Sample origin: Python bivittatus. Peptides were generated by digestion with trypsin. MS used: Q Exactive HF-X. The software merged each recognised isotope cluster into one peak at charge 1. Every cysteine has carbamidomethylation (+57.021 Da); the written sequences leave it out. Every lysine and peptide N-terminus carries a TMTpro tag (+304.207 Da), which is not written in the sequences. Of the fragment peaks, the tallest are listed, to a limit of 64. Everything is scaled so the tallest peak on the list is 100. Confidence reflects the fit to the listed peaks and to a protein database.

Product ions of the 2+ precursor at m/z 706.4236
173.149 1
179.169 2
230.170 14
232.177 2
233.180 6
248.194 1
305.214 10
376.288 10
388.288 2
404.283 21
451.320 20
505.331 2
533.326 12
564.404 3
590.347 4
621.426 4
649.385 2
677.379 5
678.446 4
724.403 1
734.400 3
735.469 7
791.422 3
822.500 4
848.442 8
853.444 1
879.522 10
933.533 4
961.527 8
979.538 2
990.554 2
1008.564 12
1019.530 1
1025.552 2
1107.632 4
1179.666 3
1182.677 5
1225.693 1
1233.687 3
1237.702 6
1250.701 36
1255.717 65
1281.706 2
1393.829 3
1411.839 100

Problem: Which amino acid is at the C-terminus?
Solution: K, lysine.

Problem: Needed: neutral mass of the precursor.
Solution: The expression (m/z − 1.00728) × 2 evaluates to 1410.833 Da.

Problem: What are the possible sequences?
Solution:
- VEGSGGGIK (almost certain)

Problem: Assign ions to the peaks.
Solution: 1411.839 = p, 404.283 = b1, 451.320 = y1, 533.326 = b2, 1008.564 = y8, 879.522 = y7, 305.214 = tag ion, 376.288 = a1, 848.442 = b7, 961.527 = b8, 735.469 = y5, 677.379 = b4, 621.426 = y3, 678.446 = y4, 590.347 = b3, 822.500 = y6, 933.533 = a8, 734.400 = b5, 791.422 = b6, 564.404 = y2, 990.554 = y8-H2O, 505.331 = a2, 649.385 = a4

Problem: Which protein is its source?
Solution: LOW QUALITY PROTEIN: neuroblast differentiation-associated protein AHNAK-like (LOC103063636, A0A9F5N5L0), residues 3669 to 3677.

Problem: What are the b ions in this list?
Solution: b1, b2, b3, b4, b5, b6, b7 and b8.

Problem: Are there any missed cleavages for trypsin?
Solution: No, none.